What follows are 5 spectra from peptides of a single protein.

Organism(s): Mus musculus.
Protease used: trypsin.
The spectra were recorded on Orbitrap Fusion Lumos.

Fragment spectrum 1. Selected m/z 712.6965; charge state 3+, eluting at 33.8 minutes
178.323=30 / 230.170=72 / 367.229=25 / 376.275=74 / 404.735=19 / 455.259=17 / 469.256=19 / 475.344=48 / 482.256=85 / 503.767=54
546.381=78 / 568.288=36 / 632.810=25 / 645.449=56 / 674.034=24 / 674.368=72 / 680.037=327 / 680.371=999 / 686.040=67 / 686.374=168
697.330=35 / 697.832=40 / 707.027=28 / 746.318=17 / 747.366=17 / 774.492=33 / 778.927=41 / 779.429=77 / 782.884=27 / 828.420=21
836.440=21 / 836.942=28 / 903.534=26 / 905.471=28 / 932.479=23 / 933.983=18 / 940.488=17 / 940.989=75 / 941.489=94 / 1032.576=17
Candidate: [TMT6plex]-HDLGRES[Phospho]EEEVAVK[TMT6plex]
Confidence: firm, 99%
Also possible: nothing close
Peak assignments:
230.170: whole tag
367.229: b1
376.275: y1
404.735: b5++
469.256: b6++
475.344: y2
482.256: b2
503.767: b7-H3PO4++
546.381: y3
568.288: b8-H3PO4++
632.810: b9-H3PO4++
645.449: y4
680.037: precursor-H3PO4+++
697.330: b10-H3PO4++
697.832: b10-H3PO4++ 13C
707.027: precursor-NH3+++
746.318: b10++
774.492: y5
778.927: y12-H3PO4++
836.440: y13-H3PO4++
836.942: y13-H3PO4++ 13C
903.534: y6
1032.576: y7

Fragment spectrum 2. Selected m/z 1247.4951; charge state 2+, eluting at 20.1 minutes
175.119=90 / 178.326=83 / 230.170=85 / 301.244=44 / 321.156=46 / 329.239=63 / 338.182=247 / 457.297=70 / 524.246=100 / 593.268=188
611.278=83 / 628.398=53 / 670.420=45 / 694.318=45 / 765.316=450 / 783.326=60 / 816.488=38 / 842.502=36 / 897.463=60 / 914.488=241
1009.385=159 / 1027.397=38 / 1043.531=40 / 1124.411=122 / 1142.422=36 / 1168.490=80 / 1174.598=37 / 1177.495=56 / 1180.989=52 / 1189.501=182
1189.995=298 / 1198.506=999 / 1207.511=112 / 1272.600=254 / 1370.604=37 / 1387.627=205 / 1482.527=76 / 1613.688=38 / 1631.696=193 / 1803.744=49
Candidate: [TMT6plex]-VQGREDENDDEDGDS[Phospho]GEYR
Confidence: firm, 99%
Also possible: nothing close
Peak assignments:
175.119: y1
230.170: whole tag
301.244: a1
321.156: y2-NH3
329.239: b1
338.182: y2
457.297: b2
524.246: y4
593.268: y5-H3PO4
670.420: b4
694.318: b10++
765.316: y7-H3PO4
897.463: b6-NH3
914.488: b6
1009.385: y9-H3PO4
1043.531: b7
1124.411: y10-H3PO4
1198.506: precursor-H3PO4++
1272.600: b9
1370.604: b10-NH3
1387.627: b10
1482.527: y13-H3PO4
1613.688: b12-H2O
1631.696: b12
1803.744: b14

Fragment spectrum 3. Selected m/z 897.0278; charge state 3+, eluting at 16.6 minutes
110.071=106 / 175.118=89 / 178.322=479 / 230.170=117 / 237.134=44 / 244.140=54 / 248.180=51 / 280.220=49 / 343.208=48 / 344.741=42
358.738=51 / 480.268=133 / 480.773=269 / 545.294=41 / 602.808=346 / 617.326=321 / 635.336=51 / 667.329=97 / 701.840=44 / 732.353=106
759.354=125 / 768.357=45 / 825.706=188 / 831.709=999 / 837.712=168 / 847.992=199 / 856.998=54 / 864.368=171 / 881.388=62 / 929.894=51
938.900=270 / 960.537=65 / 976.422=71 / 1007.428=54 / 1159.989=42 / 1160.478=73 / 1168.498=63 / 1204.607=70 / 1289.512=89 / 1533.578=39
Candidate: [TMT6plex]-K[TMT6plex]EEDEDES[Phospho]DEDDHHVS[Phospho]R
Confidence: firm, 99%
Also possible: nothing close
Peak assignments:
110.071: imm(H)
175.118: y1
230.170: whole tag
237.134: int. HV
244.140: y2-H3PO4
343.208: y3-H3PO4
358.738: b2++
480.268: y4-H3PO4
480.773: b4++
545.294: b5++
602.808: b6++
617.326: y5-H3PO4
667.329: b7++
701.840: b8-H3PO4++
732.353: y6-H3PO4
759.354: b9-H3PO4++
864.368: precursor-H3PO4+++
881.388: b11-H3PO4++
938.900: b12-H3PO4++
960.537: b4
976.422: y8-H3PO4
1007.428: b13-H3PO4++
1204.607: b6

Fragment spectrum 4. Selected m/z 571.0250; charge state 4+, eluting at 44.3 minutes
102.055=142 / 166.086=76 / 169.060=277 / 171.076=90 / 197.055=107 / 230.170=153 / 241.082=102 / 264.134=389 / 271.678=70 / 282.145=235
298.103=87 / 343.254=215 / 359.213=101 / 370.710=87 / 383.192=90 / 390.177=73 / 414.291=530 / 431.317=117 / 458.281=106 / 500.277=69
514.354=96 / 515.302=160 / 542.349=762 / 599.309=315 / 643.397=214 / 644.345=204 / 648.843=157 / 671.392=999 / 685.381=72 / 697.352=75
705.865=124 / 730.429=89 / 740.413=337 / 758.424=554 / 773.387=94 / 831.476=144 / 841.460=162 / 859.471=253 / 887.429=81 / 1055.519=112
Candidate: [TMT6plex]-EVGEENVS[Phospho]EEVFRGHVR
Confidence: firm, 99%
Also possible: nothing close
Peak assignments:
102.055: imm(E)
230.170: whole tag
359.213: b1
458.281: b2
500.277: y8++
515.302: b3
599.309: y10-H3PO4++
644.345: b4
648.843: y11-H3PO4++
705.865: y12-H3PO4++
773.387: b5
887.429: b6
1055.519: b8-H3PO4

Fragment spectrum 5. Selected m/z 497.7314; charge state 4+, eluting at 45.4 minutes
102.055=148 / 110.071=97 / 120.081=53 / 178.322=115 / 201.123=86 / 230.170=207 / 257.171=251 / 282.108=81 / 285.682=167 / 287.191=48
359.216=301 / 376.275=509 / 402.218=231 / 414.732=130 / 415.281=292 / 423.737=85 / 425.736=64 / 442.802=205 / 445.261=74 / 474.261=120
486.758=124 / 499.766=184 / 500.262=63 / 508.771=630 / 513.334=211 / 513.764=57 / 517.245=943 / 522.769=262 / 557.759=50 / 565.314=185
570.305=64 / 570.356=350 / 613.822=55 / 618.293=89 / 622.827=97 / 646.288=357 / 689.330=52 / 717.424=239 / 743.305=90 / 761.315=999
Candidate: [TMT6plex]-GDDEDIS[Phospho]TEFGHK[TMT6plex]
Confidence: good, 90%
Also possible: [TMT6plex]-GDDEDIST[Phospho]EFGHK[TMT6plex], speculative, 5%
Peak assignments for the leading candidate:
102.055: imm(E)
110.071: imm(H)
120.081: imm(F)
230.170: whole tag
257.171: y2++
285.682: y3++
287.191: b1
359.216: y4++
376.275: y1
402.218: b2
414.732: y5-H2O++
423.737: y5++
474.261: y6++
508.771: y7-H3PO4++
513.334: y2
517.245: b3
557.759: y7++
565.314: y8-H3PO4++
570.356: y3
618.293: a4
622.827: y9-H3PO4++
646.288: b4
717.424: y4
743.305: b5-H2O
761.315: b5

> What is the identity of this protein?
Histidine-rich calcium-binding protein (Hrc, Q9WVE4).

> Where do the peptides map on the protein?
EVGEENVSEEVFRGHVR (97-113), VQGREDENDDEDGDSGEYR (258-276), KEEDEDESDEDDHHVSR (317-333), HDLGRESEEEVAVK (415-428), GDDEDISTEFGHK (468-480).

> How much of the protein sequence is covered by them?
80 of 738 amino acid residues (11%).